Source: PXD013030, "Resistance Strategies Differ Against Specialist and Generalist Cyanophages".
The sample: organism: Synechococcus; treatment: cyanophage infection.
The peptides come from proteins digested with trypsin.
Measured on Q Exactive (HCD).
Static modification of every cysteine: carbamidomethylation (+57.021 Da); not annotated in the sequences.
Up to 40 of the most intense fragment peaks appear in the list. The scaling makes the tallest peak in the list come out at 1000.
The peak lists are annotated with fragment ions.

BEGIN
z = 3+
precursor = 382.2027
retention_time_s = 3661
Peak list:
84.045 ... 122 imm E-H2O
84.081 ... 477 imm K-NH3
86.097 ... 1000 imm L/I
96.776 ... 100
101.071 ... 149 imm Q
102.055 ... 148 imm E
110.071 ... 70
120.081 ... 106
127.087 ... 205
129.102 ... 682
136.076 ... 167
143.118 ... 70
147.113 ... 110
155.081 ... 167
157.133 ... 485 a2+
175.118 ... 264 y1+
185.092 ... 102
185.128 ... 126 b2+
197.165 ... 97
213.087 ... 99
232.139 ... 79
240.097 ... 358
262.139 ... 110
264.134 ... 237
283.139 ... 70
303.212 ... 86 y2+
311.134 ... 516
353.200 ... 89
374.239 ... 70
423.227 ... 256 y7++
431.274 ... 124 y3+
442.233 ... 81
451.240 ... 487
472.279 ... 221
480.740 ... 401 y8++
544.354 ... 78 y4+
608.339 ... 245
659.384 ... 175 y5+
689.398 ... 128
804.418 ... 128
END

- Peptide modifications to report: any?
  No, none.

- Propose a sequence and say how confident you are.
  ALDGEDIQKR 99%

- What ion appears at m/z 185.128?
  The signal at m/z 185.128 corresponds to b2+, namely the first 2 residues (AL), charge 1+.

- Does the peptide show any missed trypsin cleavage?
  Number missed: 1, directly after K9.

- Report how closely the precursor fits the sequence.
  The mass error is -1.9 ppm, as the calculated m/z is 382.2034.

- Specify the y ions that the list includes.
  y1, y2, y3, y4, y5, y7 and y8.